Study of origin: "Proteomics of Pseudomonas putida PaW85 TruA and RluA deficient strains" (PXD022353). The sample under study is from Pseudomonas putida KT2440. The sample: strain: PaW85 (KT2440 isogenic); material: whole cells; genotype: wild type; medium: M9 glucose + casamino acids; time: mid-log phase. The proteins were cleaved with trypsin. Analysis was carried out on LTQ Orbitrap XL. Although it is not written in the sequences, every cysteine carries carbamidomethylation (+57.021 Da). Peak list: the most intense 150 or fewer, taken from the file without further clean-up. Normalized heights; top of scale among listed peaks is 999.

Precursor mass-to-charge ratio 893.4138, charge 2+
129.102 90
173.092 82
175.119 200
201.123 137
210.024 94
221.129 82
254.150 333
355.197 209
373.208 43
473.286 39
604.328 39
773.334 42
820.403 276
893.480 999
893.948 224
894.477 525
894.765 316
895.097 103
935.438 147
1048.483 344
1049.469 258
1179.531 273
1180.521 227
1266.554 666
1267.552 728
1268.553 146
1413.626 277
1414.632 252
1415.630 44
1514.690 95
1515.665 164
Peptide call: ATVTFSMNNSEMNAIR
Estimated probability: 99%
Not ruled out: none
Modified residues: none
Precursor mass error: -3.1 ppm
Explained intensity: 56%
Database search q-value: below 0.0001
Protein: Inactive transglutaminase fused to 7 transmembrane helices (PP_2331, Q88KF9)
Organism: Pseudomonas putida
Residues the ladder does not order: A1-T2, S10-E11, N13-I15
Fragment assignments: b2 at 173.092 | y1 at 175.119 | int. TV at 201.123 | b3-H2O at 254.150 | b4-H2O at 355.197 | b4 at 373.208 | y4 at 473.286 | y5 at 604.328 | y7 at 820.403 | y9 at 1048.483 | y10 at 1179.531 | y11 at 1266.554 | y11 iso1 at 1267.552 | y11 iso2 at 1268.553 | y12 at 1413.626 | y12 iso1 at 1414.632 | y12 iso2 at 1415.630 | y13 at 1514.690